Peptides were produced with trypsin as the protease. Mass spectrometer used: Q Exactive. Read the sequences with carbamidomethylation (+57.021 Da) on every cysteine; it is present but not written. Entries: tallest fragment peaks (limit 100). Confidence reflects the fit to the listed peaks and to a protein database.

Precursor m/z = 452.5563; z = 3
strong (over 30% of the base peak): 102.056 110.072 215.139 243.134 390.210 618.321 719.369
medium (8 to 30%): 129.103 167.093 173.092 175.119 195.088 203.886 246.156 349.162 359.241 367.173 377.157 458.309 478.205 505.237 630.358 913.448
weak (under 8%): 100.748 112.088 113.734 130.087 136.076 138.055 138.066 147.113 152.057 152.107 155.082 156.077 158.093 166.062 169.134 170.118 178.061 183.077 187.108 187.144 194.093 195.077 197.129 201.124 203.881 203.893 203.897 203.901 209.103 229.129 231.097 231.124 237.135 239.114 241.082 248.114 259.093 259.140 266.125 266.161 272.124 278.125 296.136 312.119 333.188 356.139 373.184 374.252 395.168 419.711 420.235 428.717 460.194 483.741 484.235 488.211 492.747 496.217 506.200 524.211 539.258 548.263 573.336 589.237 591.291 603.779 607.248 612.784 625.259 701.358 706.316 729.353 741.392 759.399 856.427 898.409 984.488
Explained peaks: 175.12 is y1, 333.19 is y3, 390.21 is y4, 505.24 is y5, 618.32 is y6, 719.37 is y7, 856.43 is y8, 428.72 is y8++, 913.45 is y9, 984.49 is y10, 492.75 is y10++, 243.13 is b2, 158.09 is y1-NH3, 259.14 is y2-NH3, 373.18 is y4-NH3, 488.21 is y5-NH3, 701.36 is y7-H2O, 419.71 is y8-H2O++, 483.74 is y10-H2O++, 484.24 is y10-NH3++, 548.26 is y11-H2O++, 612.78 is y12-H2O++, 215.14 is a2, 167.09 is internal-GH-CO, 195.09 is internal-GH, 231.10 is internal-EE-CO, 239.11 is internal-HT, 241.08 is internal-EE-H2O, 259.09 is internal-EE, 266.13 is internal-AGH, 278.13 is internal-GHT-H2O, 296.14 is internal-GHT, 367.17 is internal-AGHT, 395.17 is internal-EAGH, 102.06 is Imm-E, 110.07 is Imm-H, 112.09 is Imm-R-NH3
ID: LEEAGHTIDGGTR
Match probability: 0.99
Mods: none
Molecular formula: C55H90N18O22
Precursor error: -0.5 ppm
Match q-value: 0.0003
Precursor neutral mass: 1354.647 Da
Termini: one end was not made by the enzyme